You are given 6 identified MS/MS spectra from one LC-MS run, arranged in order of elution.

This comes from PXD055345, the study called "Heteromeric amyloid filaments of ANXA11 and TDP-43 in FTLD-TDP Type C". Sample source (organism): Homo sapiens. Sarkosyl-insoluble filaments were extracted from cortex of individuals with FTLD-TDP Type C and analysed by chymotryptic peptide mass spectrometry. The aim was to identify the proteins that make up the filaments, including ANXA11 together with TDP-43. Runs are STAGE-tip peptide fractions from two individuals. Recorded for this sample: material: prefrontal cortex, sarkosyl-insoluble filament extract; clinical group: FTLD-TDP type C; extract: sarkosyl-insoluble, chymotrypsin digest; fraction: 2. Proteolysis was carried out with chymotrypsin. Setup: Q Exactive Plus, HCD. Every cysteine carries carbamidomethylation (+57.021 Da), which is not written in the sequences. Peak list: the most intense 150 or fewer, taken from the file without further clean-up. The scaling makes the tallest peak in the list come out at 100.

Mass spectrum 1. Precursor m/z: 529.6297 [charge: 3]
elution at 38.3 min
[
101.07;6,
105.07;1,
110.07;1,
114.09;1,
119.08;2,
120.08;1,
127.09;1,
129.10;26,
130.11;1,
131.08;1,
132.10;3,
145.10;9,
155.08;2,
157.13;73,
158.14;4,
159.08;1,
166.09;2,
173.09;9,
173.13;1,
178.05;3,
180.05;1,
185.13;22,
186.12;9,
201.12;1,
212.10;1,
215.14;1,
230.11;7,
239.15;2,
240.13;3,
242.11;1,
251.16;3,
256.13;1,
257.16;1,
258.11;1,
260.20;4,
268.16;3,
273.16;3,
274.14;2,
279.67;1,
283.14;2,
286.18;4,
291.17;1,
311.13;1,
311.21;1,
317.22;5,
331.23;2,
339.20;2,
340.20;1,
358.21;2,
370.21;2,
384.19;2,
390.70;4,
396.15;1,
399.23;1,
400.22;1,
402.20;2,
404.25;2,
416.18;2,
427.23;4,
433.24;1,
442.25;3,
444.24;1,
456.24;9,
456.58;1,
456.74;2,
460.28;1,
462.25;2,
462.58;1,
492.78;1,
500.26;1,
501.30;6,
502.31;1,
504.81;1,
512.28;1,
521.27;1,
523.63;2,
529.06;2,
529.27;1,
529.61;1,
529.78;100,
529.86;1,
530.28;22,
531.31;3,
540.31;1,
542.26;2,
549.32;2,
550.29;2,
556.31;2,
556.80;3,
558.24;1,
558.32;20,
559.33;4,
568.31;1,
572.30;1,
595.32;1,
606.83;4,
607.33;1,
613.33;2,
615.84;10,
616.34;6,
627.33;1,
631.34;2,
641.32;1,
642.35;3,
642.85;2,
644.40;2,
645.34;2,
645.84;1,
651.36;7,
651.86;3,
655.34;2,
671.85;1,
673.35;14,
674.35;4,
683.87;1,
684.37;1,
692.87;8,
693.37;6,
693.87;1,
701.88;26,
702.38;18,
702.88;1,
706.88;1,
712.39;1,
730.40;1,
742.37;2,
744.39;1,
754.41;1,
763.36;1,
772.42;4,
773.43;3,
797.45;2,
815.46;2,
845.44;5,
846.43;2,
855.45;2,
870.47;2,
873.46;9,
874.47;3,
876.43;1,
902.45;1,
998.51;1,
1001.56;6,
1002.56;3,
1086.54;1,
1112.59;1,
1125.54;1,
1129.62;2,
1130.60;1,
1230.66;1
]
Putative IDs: {"AITATQKTVDGPSGKL": 0.99}
PTMs: none
Error: -0.2 ppm
Cleavages seen: 14 of 15
Source protein: Glyceraldehyde-3-phosphate dehydrogenase (GAPDH, P04406)
Annotated peaks: 101.07 = immonium Q | 114.09 = y1-H2O | 127.09 = internal GP-CO | 132.10 = y1 | 145.10 = internal TA-CO | 155.08 = internal GP | 157.13 = a2 | 158.14 = a2 isotope | 173.09 = internal TA | 173.13 = internal TV-CO | 185.13 = b2 | 186.12 = internal GK | 201.12 = internal TV | 212.10 = internal TQ-H2O | 215.14 = internal IT | 230.11 = internal TQ | 242.11 = internal GPS | 251.16 = y5 2+ | 256.13 = internal TAT-H2O | 257.16 = internal QK | 260.20 = y2 | 268.16 = b3-H2O | 273.16 = internal SGK | 274.14 = internal TAT | 279.67 = y6 2+ | 286.18 = b3 | 317.22 = y3 | 339.20 = b4-H2O | 340.20 = internal TQK-H2O | 358.21 = internal TQK | 370.21 = internal PSGK | 399.23 = b8-H2O 2+ | 402.20 = internal TATQ | 404.25 = y4 | 444.24 = internal KTVD | 501.30 = y5 | 502.31 = y5 isotope | 523.63 = precursor-H2O 3+ | 540.31 = y6-H2O | 556.31 = y11-H2O 2+ | 556.80 = y11-NH3 2+ | 558.32 = y6 | 559.33 = y6 isotope | 568.31 = b6-H2O | 606.83 = y12-H2O 2+ | 607.33 = y12-H2O 2+ isotope | 615.84 = y12 2+ | 616.34 = y12 2+ isotope | 642.35 = y13-H2O 2+ | 642.85 = y13-H2O 2+ isotope | 651.36 = y13 2+ | 651.86 = y13 2+ isotope | 655.34 = y7-H2O | 673.35 = y7 | 674.35 = y7 isotope | 692.87 = y14-H2O 2+ | 693.37 = y14-H2O 2+ isotope | 693.87 = y14-H2O 2+ 2nd isotope | 701.88 = y14 2+ | 702.38 = y14 2+ isotope | 702.88 = y14 2+ 2nd isotope | 754.41 = y8-H2O | 772.42 = y8 | 773.43 = y8 isotope | 797.45 = b8-H2O | 815.46 = b8 | 873.46 = y9 | 874.47 = y9 isotope | 1001.56 = y10 | 1002.56 = y10 isotope | 1112.59 = y11-NH3 | 1129.62 = y11 | 1230.66 = y12

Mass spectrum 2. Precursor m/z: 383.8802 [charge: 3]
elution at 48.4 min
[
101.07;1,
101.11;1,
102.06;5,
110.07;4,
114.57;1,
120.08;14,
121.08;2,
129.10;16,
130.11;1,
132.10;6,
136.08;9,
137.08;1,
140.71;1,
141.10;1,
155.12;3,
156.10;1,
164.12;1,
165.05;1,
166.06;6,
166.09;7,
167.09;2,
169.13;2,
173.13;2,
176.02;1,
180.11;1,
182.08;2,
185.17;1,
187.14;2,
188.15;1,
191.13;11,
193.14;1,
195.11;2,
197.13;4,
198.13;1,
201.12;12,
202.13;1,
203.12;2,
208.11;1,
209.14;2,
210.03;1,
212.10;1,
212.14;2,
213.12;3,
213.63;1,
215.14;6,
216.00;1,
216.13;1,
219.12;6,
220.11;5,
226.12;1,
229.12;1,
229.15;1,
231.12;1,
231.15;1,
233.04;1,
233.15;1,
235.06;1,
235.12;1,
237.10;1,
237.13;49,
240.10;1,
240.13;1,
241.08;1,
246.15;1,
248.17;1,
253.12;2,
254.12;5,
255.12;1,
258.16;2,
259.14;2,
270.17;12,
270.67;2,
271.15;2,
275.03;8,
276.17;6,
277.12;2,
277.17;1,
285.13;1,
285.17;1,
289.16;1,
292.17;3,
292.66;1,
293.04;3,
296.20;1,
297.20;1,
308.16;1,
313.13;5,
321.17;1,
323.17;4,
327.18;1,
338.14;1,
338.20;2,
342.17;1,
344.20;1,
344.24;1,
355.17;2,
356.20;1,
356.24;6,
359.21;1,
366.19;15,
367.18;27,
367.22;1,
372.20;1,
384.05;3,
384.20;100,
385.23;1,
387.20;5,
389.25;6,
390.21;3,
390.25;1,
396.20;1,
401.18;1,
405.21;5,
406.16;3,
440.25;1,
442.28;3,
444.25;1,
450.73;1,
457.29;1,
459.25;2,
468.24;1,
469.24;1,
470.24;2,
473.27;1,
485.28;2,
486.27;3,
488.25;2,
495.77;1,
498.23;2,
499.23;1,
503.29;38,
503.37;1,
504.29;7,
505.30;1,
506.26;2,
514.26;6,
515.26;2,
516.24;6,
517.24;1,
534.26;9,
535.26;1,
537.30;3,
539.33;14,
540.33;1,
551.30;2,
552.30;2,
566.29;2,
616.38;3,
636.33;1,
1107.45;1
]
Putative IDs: {"KFEELNRTL": 0.99}
PTMs: none
Error: -0.2 ppm
Cleavages seen: 7 of 8
Source protein: Eukaryotic translation initiation factor 3 subunit L (EIF3L, Q9Y262)
Annotated peaks: 101.11 = a1 | 102.06 = immonium E | 120.08 = immonium F | 121.08 = immonium F isotope | 132.10 = y1 | 215.14 = y2-H2O | 233.15 = y2 | 248.17 = a2 | 258.16 = b2-H2O | 259.14 = b2-NH3 | 276.17 = b2 | 277.17 = b2 isotope | 387.20 = b3-H2O | 389.25 = y3 | 390.25 = y3 isotope | 405.21 = b3 | 406.16 = internal FEE | 450.73 = b7-NH3 2+ | 485.28 = y4-H2O | 486.27 = y4-NH3 | 503.29 = y4 | 504.29 = y4 isotope | 505.30 = y4 2nd isotope | 506.26 = a4 | 516.24 = b4-H2O | 517.24 = b4-H2O isotope | 534.26 = b4 | 535.26 = b4 isotope | 616.38 = y5

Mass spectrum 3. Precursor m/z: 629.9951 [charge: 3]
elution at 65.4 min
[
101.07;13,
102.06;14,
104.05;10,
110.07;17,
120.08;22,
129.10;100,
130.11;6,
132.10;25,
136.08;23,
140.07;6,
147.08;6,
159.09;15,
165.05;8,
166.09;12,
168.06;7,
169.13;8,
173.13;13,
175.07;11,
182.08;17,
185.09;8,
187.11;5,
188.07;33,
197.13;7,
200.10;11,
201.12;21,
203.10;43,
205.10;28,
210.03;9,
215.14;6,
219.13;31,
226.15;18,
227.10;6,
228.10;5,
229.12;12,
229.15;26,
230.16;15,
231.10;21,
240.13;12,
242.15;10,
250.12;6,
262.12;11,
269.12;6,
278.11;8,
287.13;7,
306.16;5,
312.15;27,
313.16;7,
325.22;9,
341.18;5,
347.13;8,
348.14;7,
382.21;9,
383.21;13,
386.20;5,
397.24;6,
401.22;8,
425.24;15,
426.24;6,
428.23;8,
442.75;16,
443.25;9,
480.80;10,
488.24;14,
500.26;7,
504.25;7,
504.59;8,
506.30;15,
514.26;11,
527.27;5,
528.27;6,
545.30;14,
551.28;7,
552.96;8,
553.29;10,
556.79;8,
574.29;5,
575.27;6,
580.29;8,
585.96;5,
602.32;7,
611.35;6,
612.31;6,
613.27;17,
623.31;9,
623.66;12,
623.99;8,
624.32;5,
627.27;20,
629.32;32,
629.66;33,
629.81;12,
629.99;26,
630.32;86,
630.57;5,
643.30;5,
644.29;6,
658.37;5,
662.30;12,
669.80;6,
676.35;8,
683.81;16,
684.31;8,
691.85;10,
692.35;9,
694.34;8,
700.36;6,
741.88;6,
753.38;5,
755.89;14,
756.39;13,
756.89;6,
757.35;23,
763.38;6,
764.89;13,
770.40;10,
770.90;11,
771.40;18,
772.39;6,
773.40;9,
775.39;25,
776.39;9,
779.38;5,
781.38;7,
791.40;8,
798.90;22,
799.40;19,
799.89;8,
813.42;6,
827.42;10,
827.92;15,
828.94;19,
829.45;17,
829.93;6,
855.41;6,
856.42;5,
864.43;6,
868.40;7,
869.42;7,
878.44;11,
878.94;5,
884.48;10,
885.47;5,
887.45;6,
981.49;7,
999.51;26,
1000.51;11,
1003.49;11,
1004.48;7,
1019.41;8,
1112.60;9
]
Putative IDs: {"TEKESSLIDLKEHASSL as its M+1 isotope": 0.99}
PTMs: none
Cleavages seen: 15 of 16
Source protein: ERC protein 2 (ERC2, O15083)
Annotated peaks: 102.06 = immonium E | 110.07 = immonium H | 132.10 = y1 | 201.12 = y2-H2O | 203.10 = a2 | 219.13 = y2 | 231.10 = b2 | 306.16 = y3 | 341.18 = b3-H2O | 386.20 = y7 2+ | 442.75 = y8 2+ | 443.25 = y8 2+ isotope | 488.24 = b4 | 500.26 = y9 2+ | 514.26 = y5 | 552.96 = y15 3+ | 553.29 = y15 3+ isotope | 556.79 = y10 2+ | 575.27 = b5 | 623.66 = precursor-H2O 3+ | 623.99 = precursor-NH3 3+ | 624.32 = precursor-NH3 3+ isotope | 629.66 = precursor 3+ | 629.99 = precursor 3+ isotope | 643.30 = y6 | 644.29 = b6-H2O | 662.30 = b6 | 691.85 = y13-NH3 2+ | 692.35 = y13-NH3 2+ isotope | 700.36 = y13 2+ | 753.38 = y7-H2O | 755.89 = b13 2+ | 756.39 = b13 2+ isotope | 764.89 = y14 2+ | 771.40 = y7 | 775.39 = b7 | 776.39 = b7 isotope | 791.40 = b14 2+ | 828.94 = y15 2+ | 829.45 = y15 2+ isotope | 869.42 = b16-H2O 2+ | 878.44 = b16 2+ | 878.94 = b16 2+ isotope | 884.48 = y8 | 981.49 = y9-H2O | 999.51 = y9 | 1000.51 = y9 isotope | 1003.49 = b9 | 1112.60 = y10

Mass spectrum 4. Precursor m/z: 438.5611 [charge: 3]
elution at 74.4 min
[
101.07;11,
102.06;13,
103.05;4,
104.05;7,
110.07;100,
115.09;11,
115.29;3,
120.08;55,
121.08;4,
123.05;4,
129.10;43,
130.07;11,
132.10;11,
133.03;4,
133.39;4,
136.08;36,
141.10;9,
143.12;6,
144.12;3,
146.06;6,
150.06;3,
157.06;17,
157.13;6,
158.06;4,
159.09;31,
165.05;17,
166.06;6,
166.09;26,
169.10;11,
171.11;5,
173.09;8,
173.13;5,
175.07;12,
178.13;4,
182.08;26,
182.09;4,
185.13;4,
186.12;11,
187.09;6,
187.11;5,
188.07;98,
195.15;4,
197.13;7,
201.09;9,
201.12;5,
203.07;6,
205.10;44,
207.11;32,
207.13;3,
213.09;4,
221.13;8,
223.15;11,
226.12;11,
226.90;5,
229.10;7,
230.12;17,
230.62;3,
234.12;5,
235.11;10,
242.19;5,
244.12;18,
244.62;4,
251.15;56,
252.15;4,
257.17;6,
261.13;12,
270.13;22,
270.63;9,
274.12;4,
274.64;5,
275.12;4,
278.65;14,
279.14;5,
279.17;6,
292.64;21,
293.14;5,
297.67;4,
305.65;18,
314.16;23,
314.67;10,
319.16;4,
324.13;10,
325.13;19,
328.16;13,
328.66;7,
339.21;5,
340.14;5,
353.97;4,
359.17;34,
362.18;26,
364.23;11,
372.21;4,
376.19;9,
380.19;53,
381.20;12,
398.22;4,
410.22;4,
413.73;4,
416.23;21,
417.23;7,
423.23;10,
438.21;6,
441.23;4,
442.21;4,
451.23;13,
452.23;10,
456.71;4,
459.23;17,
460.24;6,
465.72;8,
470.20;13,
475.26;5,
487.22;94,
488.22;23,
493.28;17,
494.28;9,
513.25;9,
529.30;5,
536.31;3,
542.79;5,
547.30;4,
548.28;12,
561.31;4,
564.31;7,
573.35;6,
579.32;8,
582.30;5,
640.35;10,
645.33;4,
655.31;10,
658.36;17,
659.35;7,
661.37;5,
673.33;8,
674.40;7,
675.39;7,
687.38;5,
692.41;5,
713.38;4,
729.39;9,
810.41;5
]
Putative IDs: {"SDRQPAELHLF as its M+1 isotope": 0.99}
PTMs: none
Cleavages seen: 8 of 10
Source protein: 85/88 kDa calcium-independent phospholipase A2 (PLA2G6, O60733)
Annotated peaks: 101.07 = immonium Q | 102.06 = immonium E | 110.07 = immonium H | 120.08 = immonium F | 121.08 = immonium F isotope | 166.09 = y1 | 175.07 = a2 | 203.07 = b2 | 235.11 = b4-H2O 2+ | 244.12 = b4 2+ | 244.62 = b4 2+ isotope | 279.17 = y2 | 292.64 = b5 2+ | 293.14 = b5 2+ isotope | 319.16 = b6-H2O 2+ | 328.16 = b6 2+ | 359.17 = b3 | 362.18 = internal ELH-H2O | 364.23 = internal LHL | 380.19 = internal ELH | 381.20 = internal ELH isotope | 398.22 = y3-H2O | 413.73 = y7 2+ | 416.23 = y3 | 417.23 = y3 isotope | 451.23 = internal AELH | 459.23 = a4 | 460.24 = a4 isotope | 470.20 = b4-NH3 | 487.22 = b4 | 488.22 = b4 isotope | 493.28 = internal ELHL | 494.28 = internal ELHL isotope | 548.28 = internal PAELH | 640.35 = y5-H2O | 655.31 = b6 | 658.36 = y5 | 661.37 = internal PAELHL | 729.39 = y6

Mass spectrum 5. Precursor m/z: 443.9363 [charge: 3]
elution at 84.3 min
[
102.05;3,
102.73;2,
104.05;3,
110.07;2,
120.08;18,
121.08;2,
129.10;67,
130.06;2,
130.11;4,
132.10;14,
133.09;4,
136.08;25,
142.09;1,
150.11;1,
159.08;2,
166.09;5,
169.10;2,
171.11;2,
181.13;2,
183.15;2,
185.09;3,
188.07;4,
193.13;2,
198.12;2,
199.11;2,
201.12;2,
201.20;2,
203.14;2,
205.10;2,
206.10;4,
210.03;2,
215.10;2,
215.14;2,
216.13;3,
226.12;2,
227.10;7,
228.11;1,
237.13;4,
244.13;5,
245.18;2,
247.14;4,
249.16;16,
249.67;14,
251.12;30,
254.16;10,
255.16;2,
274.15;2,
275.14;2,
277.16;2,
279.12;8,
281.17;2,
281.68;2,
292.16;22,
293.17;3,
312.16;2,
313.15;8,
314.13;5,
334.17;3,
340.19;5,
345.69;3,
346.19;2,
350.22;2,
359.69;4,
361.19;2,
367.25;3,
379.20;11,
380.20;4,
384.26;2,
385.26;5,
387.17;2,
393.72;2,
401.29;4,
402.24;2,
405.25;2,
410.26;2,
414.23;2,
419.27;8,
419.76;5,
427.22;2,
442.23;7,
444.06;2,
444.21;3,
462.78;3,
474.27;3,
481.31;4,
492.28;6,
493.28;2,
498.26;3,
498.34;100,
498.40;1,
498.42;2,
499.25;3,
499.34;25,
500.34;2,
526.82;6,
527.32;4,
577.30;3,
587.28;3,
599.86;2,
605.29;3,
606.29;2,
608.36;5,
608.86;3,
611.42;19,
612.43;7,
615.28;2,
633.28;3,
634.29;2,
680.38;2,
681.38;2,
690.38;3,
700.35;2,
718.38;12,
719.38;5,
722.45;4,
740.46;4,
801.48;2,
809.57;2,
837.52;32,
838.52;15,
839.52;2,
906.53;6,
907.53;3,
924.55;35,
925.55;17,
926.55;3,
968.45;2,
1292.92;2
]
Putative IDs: {"IYKSPELPRIL as its M+1 isotope": 0.99}
PTMs: none
Cleavages seen: 9 of 10
Source protein: Lysophosphatidylserine lipase ABHD12 (ABHD12, Q8N2K0)
Annotated peaks: 102.05 = immonium E | 132.10 = y1 | 136.08 = immonium Y | 185.09 = internal SP | 198.12 = internal KS-H2O | 199.11 = internal PE-CO | 216.13 = internal KS | 227.10 = internal PE | 228.11 = internal PE isotope | 245.18 = y2 | 249.16 = a2 | 249.67 = y4 2+ | 254.16 = internal PR | 255.16 = internal PR isotope | 277.16 = b2 | 292.16 = internal YK | 293.17 = internal YK isotope | 314.13 = internal SPE | 340.19 = internal PEL | 359.69 = b6 2+ | 361.19 = internal YKS-H2O | 367.25 = internal LPR | 379.20 = internal YKS | 380.20 = internal YKS isotope | 384.26 = y3-NH3 | 401.29 = y3 | 405.25 = b3 | 410.26 = y7-H2O 2+ | 419.27 = y7 2+ | 427.22 = internal SPEL | 442.23 = internal KSPE | 462.78 = y8 2+ | 474.27 = b4-H2O | 481.31 = y4-NH3 | 492.28 = b4 | 493.28 = b4 isotope | 498.34 = y4 | 526.82 = y9 2+ | 527.32 = y9 2+ isotope | 608.36 = y10 2+ | 608.86 = y10 2+ isotope | 611.42 = y5 | 612.43 = y5 isotope | 690.38 = a6 | 718.38 = b6 | 719.38 = b6 isotope | 722.45 = y6-H2O | 837.52 = y7 | 838.52 = y7 isotope | 906.53 = y8-H2O | 907.53 = y8-H2O isotope | 924.55 = y8 | 925.55 = y8 isotope | 926.55 = y8 2nd isotope

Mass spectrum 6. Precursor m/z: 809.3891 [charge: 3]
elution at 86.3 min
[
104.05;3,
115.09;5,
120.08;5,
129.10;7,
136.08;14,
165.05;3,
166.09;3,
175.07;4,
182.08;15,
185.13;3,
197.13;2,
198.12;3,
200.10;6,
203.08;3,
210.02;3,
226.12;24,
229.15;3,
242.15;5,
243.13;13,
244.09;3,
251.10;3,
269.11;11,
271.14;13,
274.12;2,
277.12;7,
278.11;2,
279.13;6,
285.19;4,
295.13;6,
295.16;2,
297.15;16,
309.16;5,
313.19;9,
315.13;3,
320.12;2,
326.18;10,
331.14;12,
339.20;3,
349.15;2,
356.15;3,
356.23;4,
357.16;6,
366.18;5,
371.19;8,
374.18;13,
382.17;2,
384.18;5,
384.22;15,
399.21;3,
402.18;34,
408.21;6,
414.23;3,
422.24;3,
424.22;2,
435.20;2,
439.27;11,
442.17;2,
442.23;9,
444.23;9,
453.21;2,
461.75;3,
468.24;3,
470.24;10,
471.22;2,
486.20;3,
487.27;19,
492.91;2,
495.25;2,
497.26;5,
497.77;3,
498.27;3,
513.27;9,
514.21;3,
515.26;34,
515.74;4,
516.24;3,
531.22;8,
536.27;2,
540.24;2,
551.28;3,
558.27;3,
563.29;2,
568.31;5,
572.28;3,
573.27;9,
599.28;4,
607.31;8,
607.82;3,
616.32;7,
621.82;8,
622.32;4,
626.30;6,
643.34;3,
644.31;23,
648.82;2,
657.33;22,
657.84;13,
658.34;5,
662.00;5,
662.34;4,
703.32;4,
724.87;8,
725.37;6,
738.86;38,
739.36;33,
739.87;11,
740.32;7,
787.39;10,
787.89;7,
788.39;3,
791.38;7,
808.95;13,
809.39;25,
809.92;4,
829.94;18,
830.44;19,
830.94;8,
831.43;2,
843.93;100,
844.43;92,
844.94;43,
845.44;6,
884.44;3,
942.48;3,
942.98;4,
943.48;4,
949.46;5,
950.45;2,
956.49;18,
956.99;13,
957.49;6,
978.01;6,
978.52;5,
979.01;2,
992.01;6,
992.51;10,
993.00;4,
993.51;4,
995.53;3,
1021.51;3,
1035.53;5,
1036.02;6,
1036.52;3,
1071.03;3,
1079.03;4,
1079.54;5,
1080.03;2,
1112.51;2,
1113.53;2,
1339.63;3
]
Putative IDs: {"RMGSRDTPELVAYPLPQASSSY as its M+1 isotope": 0.90}
PTMs: none
Cleavages seen: 12 of 21
Source protein: Heterogeneous nuclear ribonucleoprotein L-like (HNRNPLL, Q8WVV9)
Annotated peaks: 104.05 = immonium M | 136.08 = immonium Y | 182.08 = y1 | 251.10 = y2-H2O | 269.11 = y2 | 297.15 = internal PQA | 339.20 = internal LPQ | 356.15 = y3 | 384.18 = internal PQAS | 471.22 = internal PQASS | 514.21 = y5 | 515.74 = b9 2+ | 516.24 = b9 2+ isotope | 572.28 = b10 2+ | 621.82 = b11 2+ | 622.32 = b11 2+ isotope | 648.82 = b12-NH3 2+ | 657.33 = b12 2+ | 657.84 = b12 2+ isotope | 658.34 = b12 2+ 2nd isotope | 738.86 = b13 2+ | 739.36 = b13 2+ isotope | 739.87 = b13 2+ 2nd isotope | 787.39 = b14 2+ | 787.89 = b14 2+ isotope | 788.39 = b14 2+ 2nd isotope | 843.93 = b15 2+ | 844.43 = b15 2+ isotope | 844.94 = b15 2+ 2nd isotope | 845.44 = b15 2+ 3rd isotope | 949.46 = y9 | 956.49 = b17 2+ | 956.99 = b17 2+ isotope | 957.49 = b17 2+ 2nd isotope | 992.01 = b18 2+ | 992.51 = b18 2+ isotope | 1035.53 = b19 2+ | 1036.02 = b19 2+ isotope | 1036.52 = b19 2+ 2nd isotope | 1079.03 = b20 2+ | 1079.54 = b20 2+ isotope | 1080.03 = b20 2+ 2nd isotope